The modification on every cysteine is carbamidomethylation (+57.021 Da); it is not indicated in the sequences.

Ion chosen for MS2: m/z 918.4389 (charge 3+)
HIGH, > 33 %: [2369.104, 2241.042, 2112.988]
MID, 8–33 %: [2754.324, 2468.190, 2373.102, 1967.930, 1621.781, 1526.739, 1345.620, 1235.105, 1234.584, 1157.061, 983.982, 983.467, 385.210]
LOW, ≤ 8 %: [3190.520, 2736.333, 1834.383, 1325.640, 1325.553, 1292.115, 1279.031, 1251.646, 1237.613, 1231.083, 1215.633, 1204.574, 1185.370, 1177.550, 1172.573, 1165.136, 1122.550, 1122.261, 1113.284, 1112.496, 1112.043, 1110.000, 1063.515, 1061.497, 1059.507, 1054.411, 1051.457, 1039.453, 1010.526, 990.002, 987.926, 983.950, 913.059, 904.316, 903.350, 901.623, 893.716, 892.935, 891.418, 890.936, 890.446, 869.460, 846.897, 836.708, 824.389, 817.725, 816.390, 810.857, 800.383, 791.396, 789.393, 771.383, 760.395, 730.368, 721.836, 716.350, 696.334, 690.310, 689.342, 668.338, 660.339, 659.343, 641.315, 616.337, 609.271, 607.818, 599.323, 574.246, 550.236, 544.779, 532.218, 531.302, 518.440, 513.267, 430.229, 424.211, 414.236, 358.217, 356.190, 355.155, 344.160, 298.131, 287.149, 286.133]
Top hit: DGLVGAQFWSAYIPCQTQDRDAVR
Certainty: probable
PTMs: only the fixed ones
Molecular formula: C120H181N35O38S
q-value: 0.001
Protein's organism: Mus musculus
Precursor neutral mass: 2752.295 Da
Residues whose order the peaks leave open: D1-L3, G5-A6, W9-S10, Y12-I13, P14-C15, Q16-T17, Q18-R24
Peak annotations: internal VGAQ 356.190, b4 385.210, b5-H2O 424.211, y7^2 430.229, b6 513.267, y9^2 544.779, y5-NH3 599.323, b7 641.315, y14^2 846.897, y16^2 983.467, b10 1061.497, y18-H2O^2 1112.043, y18-NH3^2 1112.496, y21^2 1234.584, y11 1345.620, y13 1621.781, y17 2112.988, y18 2241.042, y20 2369.104, y21 2468.190

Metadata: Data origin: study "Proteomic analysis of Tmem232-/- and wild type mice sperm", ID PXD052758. The sample originates from Mus musculus. Experimental condition: material: sperm from caudal epididymis; time: 8 weeks old; multiplexed genotypes: Tmem232 knockout and wild type. Protein cleavage by trypsin. The instrument used was timsTOF Pro. Note that fragments of known charge are reported as if singly charged.